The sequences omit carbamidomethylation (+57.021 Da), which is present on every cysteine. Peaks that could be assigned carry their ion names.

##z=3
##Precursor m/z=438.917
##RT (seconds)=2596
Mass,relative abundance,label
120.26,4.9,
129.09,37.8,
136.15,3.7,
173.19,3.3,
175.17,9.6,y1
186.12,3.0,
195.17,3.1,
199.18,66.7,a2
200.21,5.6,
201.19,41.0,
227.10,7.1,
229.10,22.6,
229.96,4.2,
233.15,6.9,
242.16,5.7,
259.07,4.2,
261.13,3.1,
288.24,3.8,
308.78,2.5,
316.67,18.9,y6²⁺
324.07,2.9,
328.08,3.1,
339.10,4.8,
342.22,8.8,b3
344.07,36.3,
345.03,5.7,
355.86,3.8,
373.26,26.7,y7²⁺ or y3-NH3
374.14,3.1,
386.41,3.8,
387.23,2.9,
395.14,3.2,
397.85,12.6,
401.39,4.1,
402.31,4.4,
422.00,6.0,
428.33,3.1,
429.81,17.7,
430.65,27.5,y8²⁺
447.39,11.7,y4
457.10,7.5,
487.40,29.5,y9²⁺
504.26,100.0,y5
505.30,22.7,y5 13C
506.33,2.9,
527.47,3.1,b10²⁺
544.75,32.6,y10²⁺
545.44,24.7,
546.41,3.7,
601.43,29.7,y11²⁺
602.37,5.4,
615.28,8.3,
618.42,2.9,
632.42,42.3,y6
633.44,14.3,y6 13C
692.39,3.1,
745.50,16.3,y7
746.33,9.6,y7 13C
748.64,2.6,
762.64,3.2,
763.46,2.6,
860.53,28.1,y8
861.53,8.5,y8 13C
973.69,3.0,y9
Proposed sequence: LIDIDLKGGQSR (confidence 0.99)
Monoisotopic mass: 1313.7303 Da
Share of listed intensity explained: 59%
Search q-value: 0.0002
Order taken from the database: G9-Q10

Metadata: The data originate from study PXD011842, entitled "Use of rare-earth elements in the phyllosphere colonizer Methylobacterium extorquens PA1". The sample originates from Methylorubrum extorquens PA1. The digesting enzyme was trypsin. How were the spectra acquired? On Orbitrap Fusion, using HCD. Fragment tolerance: 0.5 m/z.